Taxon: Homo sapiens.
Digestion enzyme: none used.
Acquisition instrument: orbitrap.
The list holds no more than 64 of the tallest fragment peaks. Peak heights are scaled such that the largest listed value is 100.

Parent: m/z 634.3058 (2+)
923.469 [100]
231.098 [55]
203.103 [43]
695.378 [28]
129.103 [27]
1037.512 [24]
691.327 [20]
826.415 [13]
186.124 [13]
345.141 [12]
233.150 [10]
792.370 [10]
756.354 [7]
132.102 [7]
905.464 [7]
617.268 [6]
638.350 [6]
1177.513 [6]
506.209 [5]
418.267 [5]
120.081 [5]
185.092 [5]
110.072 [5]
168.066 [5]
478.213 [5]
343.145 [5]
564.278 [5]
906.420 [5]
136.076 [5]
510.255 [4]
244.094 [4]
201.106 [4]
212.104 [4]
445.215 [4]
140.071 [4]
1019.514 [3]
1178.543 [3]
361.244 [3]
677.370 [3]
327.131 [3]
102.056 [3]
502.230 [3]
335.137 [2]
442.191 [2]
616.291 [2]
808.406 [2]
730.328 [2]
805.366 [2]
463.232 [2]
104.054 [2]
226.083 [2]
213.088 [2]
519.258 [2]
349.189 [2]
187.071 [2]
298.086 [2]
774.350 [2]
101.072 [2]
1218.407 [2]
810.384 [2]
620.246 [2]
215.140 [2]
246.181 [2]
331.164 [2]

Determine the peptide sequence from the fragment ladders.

Precursor (2+) at m/z 634.3058: neutral mass 1266.597 Da.

Series: y; read from: C-terminus; start: water plus a proton (19.018):
y1 132.102: +113.084 = L/I
y2 233.150: +101.048 = T
y3 361.244: +128.094 = K
y4 418.267: +57.023 = G
y6 638.350: +220.083 = tentatively G + Y, order unknown
y7 695.378: +57.028 = G
y8 826.415: +131.037 = M
y9 923.469: +97.054 = P
y10 1037.512: +114.043 = N
The last y ion falls 230.09 short of MH+, which corresponds to tentatively E + T, or M + V, order unknown

The b-ion series, read from the N-terminus, with a start of 1.007 (one proton):
b2 231.098: +230.091 = tentatively E + T, or M + V, order unknown
b3 345.141: +114.043 = N
b4 442.191: +97.050 = P

So far the sequence reads {230.091}NPMG{220.083}GKTL, with masses in place of the unread parts. Leu and Ile weigh the same, so both are written L.

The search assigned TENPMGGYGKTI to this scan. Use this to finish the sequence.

230.091 Da is TE, whose residues add up to 230.090.
220.083 Da is GY, whose residues add up to 220.085.
The peptide's calculated mass is 1266.591 Da.

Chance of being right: 0.99
Fragment annotation: 923.469 [y9], 231.098 [b2], 203.103 [a2], 695.378 [y7], 1037.512 [y10], 826.415 [y8], 186.124 [int GK], 345.141 [b3], 233.150 [y2], 132.102 [y1], 905.464 [y9-18], 638.350 [y6], 506.209 [int PMGGY], 418.267 [y4], 343.145 [int NPM], 136.076 [imm Y], 510.255 [y10-18^2+], 244.094 [int EN], 212.104 [int NP], 361.244 [y3], 677.370 [y7-18], 327.131 [b3-18], 102.056 [imm E], 335.137 [int GGYG], 442.191 [b4], 808.406 [y8-18], 104.054 [imm M], 226.083 [int EN-18], 213.088 [b2-18], 519.258 [y10^2+], 349.189 [int YGK], 215.140 [y2-18]